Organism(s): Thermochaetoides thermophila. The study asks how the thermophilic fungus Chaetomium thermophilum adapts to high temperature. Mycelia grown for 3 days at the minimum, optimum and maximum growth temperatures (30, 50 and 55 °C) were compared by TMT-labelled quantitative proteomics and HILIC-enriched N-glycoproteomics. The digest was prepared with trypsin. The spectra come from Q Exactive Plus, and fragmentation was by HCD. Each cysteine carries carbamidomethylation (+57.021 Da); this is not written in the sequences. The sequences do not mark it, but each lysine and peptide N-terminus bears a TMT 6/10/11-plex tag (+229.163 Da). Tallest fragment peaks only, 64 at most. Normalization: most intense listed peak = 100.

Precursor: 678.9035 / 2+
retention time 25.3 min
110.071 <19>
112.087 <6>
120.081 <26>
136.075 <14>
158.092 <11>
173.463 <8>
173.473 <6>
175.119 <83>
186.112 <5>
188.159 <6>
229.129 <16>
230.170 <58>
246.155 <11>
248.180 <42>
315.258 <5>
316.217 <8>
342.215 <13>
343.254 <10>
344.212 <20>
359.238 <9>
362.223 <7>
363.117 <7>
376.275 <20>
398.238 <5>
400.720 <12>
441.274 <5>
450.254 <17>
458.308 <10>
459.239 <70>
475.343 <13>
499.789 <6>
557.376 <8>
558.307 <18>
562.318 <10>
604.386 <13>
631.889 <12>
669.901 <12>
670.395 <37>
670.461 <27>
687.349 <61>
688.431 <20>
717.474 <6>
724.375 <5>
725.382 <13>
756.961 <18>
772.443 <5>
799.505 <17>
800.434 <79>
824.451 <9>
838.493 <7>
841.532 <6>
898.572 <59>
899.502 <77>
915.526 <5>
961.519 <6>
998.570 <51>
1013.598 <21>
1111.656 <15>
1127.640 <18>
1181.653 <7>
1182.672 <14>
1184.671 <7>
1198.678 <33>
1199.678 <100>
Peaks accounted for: 175.119 y1 | 246.155 y2 | 359.238 y3 | 458.308 y4 | 557.376 y5 | 670.461 y6 | 799.505 y7 | 898.572 y8 | 1013.598 y9 | 344.212 b1 | 459.239 b2 | 558.307 b3 | 687.349 b4 | 800.434 b5 | 899.502 b6 | 998.570 b7 | 1111.656 b8 | 158.092 y1-NH3 | 229.129 y2-NH3 | 342.215 y3-NH3 | 316.217 a1 | 772.443 a5 | 669.901 prec-H2O++ | 670.395 prec-NH3++ | 112.087 immonium R-NH3 | 230.170 intact tag
Top candidate: NDVELVVLAR - confident, 99%
Modified residues: only the fixed ones; Calculated mass: 1355.7976 Da; Precursor mass error: -3.8 ppm; Explained intensity: 60%; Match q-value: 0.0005; Order taken from the database: none